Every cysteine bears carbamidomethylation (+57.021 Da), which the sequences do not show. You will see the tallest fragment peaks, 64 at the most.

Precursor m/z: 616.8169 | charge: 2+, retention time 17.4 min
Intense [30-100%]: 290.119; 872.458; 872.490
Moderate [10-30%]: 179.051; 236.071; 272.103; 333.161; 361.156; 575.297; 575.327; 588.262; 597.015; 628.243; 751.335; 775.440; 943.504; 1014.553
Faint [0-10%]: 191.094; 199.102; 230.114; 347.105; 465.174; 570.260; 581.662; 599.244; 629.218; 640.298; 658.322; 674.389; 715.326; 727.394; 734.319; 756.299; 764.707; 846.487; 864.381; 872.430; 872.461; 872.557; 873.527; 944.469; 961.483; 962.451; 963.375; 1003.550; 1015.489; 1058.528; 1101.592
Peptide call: MSAAPTVPTTTR
Estimated confidence: 99%
Could also be: n/a
Modified residues: none
Elemental formula: C51H89N15O18S
Calculated mass: 1231.6231 Da
Matched intensity: 51%
Bonds covered: 8 of 11
Observed mass: 1231.619 Da
Annotated peaks: 575.327 [y5]; 674.389 [y6]; 775.440 [y7]; 872.490 [y8]; 943.504 [y9]; 1014.553 [y10]; 1101.592 [y11]; 290.119 [b3]; 361.156 [b4]; 658.322 [b7]; 1058.528 [b11]; 272.103 [b3-H2O]; 333.161 [a4]; 230.114 [int. SAA]

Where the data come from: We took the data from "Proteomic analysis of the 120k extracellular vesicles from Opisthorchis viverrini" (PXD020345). Material from Opisthorchis viverrini was analysed. The study characterises the proteome of purified 120k extracellular vesicles secreted by adult Opisthorchis viverrini liver flukes. The vesicles were split by sequential extraction into surface peptides released by trypsin shaving, intravesicular cargo proteins and membrane proteins. Cargo and membrane proteins were each run on a gel and cut into five slices. The sample: material: 120k extracellular vesicles from adult worm excretory/secretory products; medium: RPMI 1640 with 1% glucose; extract: intravesicular cargo proteins (sonication release); fraction: gel slice 1. The digestion used trypsin. Note that the instrument was TripleTOF 6600.